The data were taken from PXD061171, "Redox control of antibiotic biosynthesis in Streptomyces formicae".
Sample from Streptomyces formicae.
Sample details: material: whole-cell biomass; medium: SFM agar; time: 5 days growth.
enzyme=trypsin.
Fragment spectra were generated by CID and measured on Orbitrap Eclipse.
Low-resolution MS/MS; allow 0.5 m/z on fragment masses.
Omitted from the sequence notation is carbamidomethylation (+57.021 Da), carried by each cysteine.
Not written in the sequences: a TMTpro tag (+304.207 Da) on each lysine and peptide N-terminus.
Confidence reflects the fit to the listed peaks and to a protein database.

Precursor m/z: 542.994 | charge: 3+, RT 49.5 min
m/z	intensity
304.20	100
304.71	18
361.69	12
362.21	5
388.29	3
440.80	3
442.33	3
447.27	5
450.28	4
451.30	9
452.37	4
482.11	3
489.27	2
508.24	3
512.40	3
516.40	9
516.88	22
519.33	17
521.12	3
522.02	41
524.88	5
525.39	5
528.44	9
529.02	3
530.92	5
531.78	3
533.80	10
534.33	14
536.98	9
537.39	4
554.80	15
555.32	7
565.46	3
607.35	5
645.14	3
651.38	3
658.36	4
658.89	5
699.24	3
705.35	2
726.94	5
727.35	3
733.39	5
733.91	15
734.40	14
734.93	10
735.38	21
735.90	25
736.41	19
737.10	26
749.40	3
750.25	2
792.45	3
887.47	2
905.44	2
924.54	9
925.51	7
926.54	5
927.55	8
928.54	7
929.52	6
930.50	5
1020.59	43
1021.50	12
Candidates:
1. VDTATIDKR (prob. 0.90)
Calculated monoisotopic mass: 1625.9598 Da | Protein: Elongation factor P (efp, A0A291Q3W2) | Location: 61-69 | Order taken from the database: V1-D2, T3-T5
Peak identities:
304.20  y2++
1020.59  b7
519.33  b2
554.80  y7++
1021.50  b7 isotope
361.69  y3++
536.98  p-H2O+++
726.94  b8++
607.35  y2
792.45  b5
905.44  b6